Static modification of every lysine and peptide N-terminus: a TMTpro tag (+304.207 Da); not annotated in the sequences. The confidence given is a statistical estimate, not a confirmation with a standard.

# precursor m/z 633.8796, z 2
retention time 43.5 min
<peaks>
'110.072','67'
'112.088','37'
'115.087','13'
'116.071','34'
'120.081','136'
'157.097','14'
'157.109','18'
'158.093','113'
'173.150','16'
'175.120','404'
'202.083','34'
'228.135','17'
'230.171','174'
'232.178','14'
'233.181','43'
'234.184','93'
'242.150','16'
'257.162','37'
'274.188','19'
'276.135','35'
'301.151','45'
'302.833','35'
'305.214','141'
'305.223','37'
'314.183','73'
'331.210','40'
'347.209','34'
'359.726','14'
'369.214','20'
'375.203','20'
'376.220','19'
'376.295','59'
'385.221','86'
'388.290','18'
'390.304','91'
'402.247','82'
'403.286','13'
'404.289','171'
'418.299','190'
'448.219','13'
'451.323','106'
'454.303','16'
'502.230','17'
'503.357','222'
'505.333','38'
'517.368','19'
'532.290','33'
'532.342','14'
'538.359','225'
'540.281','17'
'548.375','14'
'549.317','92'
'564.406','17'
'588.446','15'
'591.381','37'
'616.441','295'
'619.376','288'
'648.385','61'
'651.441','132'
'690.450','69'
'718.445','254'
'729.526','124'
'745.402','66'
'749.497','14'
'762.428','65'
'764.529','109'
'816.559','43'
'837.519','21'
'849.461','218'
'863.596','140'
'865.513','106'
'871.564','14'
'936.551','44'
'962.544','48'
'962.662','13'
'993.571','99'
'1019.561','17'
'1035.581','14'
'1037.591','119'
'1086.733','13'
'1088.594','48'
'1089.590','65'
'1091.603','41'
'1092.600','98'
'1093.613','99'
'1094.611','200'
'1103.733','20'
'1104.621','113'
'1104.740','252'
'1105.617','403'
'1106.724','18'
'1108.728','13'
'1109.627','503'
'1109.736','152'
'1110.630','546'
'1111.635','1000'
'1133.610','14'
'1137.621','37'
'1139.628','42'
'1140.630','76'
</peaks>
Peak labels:
175.120	y1
274.188	y2
331.210	y3
402.247	y4
549.317	y5
648.385	y6
762.428	y7
849.461	y8
418.299	b1
505.333	b2
619.376	b3
718.445	b4
865.513	b5
936.551	b6
993.571	b7
157.109	y1-H2O
158.093	y1-NH3
257.162	y2-NH3
314.183	y3-NH3
385.221	y4-NH3
532.290	y5-NH3
745.402	y7-NH3
390.304	a1
591.381	a3
690.450	a4
837.519	a5
228.135	int(AGV)
276.135	int(FAG)
301.151	int(SNV)
375.203	int(VFAG)
448.219	int(SNVF)
112.088	imm. R-NH3
120.081	imm. F
305.214	tag ion
Proposed peptide: LSNVFAGVR
P(correct): 0.99
Mods: only the fixed ones
Monoisotopic mass: 1265.7417 Da
Mass error: +2.4 ppm
Share of listed intensity explained: 32%
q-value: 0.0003
Taxon: Mus musculus

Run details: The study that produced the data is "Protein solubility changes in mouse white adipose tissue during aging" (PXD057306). Material from Mus musculus was analysed. Experimental condition: run type: fraction series; material: white adipose tissue; fraction: basic pH reverse phase fraction 40. The digesting enzyme was trypsin. Run on Q Exactive HF, fragmented with HCD.